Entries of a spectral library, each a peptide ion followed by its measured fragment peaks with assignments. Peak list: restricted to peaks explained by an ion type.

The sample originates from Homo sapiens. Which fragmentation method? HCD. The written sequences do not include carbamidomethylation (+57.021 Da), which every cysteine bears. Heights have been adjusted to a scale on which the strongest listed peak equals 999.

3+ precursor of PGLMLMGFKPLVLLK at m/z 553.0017
120.081;234 = F immonium | 129.102;999 = y1-H2O | 130.086;240 = y1-NH3 | 147.113;427 = y1 | 155.081;471 = b2 |
211.144;239 = internal PL | 217.136;99 = internal LM-CO | 245.130;127 = internal LM | 260.197;246 = y2 | 268.165;498 = b3 |
302.152;131 = internal GLM | 310.212;136 = internal PLV | 373.280;111 = y3 | 399.205;143 = b4 | 512.291;227 = b5 |
536.377;92 = internal PLVLL | 682.483;728 = y6 | 780.472;286 = y14++ | 810.585;97 = y7 | 1014.672;264 = y9 |
1145.711;102 = y10
Certainty: almost certain

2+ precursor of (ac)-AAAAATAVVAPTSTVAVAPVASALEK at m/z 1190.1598
185.091;29 = b2 | 256.128;173 = b3 | 327.165;371 = b4 | 398.202;273 = b5 | 460.276;25 = y4 |
481.239;439 = b6-H2O | 499.252;128 = b6 | 552.277;999 = b7-H2O | 570.288;310 = b7 | 618.342;29 = y6 |
651.348;27 = b8-H2O | 669.355;578 = b8 | 768.426;216 = b9 | 814.464;293 = y8 | 839.453;40 = b10 |
885.507;342 = y9 | 984.567;46 = y10 | 1055.600;115 = y11 | 1154.682;39 = y12 | 1255.740;28 = y13 |
1342.770;39 = y14 | 1523.815;29 = y16-NH3 | 1540.849;602 = y16 | 1611.891;311 = y17 | 1710.963;135 = y18
Certainty: almost certain